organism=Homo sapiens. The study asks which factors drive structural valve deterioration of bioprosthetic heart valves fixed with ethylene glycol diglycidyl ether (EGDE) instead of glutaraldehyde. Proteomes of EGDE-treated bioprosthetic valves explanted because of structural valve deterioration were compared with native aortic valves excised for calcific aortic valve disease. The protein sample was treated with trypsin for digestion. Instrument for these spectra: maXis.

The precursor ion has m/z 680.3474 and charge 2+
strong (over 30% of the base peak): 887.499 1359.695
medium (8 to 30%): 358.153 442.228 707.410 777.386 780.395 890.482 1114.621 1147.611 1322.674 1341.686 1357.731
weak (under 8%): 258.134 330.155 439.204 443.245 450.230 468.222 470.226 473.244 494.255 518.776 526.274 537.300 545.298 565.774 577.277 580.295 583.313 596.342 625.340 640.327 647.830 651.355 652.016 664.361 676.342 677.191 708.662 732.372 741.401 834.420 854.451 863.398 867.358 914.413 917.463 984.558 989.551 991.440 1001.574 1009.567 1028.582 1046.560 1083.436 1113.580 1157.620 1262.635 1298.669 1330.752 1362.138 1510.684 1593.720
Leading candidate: PDTGVLTVSWER
Conf.: 90%
Modified residues: none | Calculated mass: 1358.6830 Da | Matched intensity: 37% | Taxon: Homo sapiens | Neutral mass: 1358.680 Da | Residues the ladder does not order: S9-R12
Assignments: [(577.277, "y4"), (676.342, "y5 +V"), (777.386, "y6 +T"), (890.482, "y7 +L"), (989.551, "y8 +V"), (1046.560, "y9 +G"), (1147.611, "y10 +T"), (1262.635, "y11 +D"), (470.226, "b5"), (583.313, "b6 +L"), (442.228, "a5"), (1359.695, "p")]